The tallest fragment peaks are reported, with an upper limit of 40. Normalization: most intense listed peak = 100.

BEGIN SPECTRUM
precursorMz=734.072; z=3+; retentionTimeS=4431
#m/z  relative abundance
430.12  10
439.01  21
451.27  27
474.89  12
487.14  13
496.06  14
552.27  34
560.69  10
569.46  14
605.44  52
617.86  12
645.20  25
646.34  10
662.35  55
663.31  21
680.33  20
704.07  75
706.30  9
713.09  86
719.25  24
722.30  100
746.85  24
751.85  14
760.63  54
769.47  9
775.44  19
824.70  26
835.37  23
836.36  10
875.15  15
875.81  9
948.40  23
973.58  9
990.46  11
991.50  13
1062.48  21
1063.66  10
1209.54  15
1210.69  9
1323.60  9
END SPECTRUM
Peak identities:
  451.27 y1
  552.27 y2
  605.44 b7^2
  617.86 y8-H2O^2
  662.35 b8^2
  663.31 y3
  704.07 b9-H2O^2
  706.30 b3
  713.09 b9^2
  760.63 b10-H2O^2
  769.47 b10^2
  824.70 b11^2
  835.37 b4
  836.36 b4 isotope
  875.81 b12^2
  948.40 b5
  991.50 y6
  1062.48 b6
  1063.66 b6 isotope
  1209.54 b7
  1210.69 b7 isotope
  1323.60 b8
Best hit: [+304.2071]-C[+57.0215]QLEINFNTLQ[-17.0265]TK[+304.2071] - 65%; or [+304.2071]-C[+57.0215]QLEINFN[-17.0265]TLQTK[+304.2071] - 5%; or something else - 30%
Precursor neutral mass: 2199.194 Da

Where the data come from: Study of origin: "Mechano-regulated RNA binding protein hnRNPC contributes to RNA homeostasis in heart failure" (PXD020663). Derived from Homo sapiens. The digest was prepared with trypsin. Setup: Orbitrap Fusion Lumos, CID. Fragment masses are of low resolution, good to about 0.5 m/z.